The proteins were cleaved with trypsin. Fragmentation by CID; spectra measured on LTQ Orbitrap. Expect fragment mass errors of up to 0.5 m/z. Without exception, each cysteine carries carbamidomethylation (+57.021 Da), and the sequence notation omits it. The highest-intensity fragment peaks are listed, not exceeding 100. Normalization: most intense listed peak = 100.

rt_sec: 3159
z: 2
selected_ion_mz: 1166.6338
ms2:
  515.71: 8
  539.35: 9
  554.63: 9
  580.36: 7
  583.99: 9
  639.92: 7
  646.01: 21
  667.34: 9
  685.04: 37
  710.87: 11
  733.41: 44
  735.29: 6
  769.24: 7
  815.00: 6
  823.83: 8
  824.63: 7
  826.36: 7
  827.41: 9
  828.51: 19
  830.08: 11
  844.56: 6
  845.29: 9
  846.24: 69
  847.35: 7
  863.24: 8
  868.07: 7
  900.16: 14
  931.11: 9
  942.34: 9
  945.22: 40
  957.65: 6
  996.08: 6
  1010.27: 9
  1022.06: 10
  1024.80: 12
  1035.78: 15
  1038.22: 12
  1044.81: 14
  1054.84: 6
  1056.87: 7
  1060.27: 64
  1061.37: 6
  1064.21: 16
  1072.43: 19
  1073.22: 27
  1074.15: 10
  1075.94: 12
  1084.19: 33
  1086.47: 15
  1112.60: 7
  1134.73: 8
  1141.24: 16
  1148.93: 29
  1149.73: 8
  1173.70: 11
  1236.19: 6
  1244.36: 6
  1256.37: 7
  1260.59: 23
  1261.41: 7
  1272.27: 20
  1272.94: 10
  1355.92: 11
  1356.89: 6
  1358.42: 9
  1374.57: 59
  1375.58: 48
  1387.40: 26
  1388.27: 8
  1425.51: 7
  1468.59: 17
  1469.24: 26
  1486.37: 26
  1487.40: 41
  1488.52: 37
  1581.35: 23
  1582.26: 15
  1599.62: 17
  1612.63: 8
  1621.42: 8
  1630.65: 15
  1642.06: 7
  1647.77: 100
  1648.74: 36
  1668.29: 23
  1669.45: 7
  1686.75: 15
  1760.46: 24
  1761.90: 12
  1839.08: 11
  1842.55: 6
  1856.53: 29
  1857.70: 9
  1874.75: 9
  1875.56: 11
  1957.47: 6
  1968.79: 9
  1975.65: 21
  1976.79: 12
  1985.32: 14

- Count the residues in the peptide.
  Number of residues: 22.

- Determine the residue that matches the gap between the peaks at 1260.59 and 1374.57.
  The residue mass of asparagine (N) is 114.04, which matches the gap of 113.98.

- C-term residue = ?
  Lysine, i.e. K.

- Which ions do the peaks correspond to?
  y(6) 646.01 | b(7) 685.04 | y(7) 733.41 | b(8) 845.29 | y(8) 846.24 | y(8) M+1 847.35 | y(9) 945.22 | y(19)^2 1044.81 | y(10) 1060.27 | y(10) M+1 1061.37 | b(10) 1072.43 | y(20)^2 1073.22 | b(11)-H2O 1141.24 | a(12) 1244.36 | y(12) 1260.59 | y(12) M+1 1261.41 | b(12) 1272.27 | y(13) 1374.57 | y(13) M+1 1375.58 | b(13) 1387.40 | b(13) M+1 1388.27 | b(14) 1486.37 | y(14) 1487.40 | y(14) M+1 1488.52 | b(15) 1599.62 | y(15) 1647.77 | y(15) M+1 1648.74 | y(16) 1760.46 | b(18) 1856.53 | b(18) M+1 1857.70 | y(17) 1874.75 | y(17) M+1 1875.56 | b(19)-NH3 1968.79 | y(18) 1975.65 | y(18) M+1 1976.79

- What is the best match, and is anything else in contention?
  VSGITNLCLNSIDVLSGLETVK
Confidence: near certain, 99%

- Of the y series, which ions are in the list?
  y6, y7, y8, y9, y10, y12, y13, y14, y15, y16, y17, y18, y19 and y20.

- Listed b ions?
  b7, b8, b10, b12, b13, b14, b15 and b18.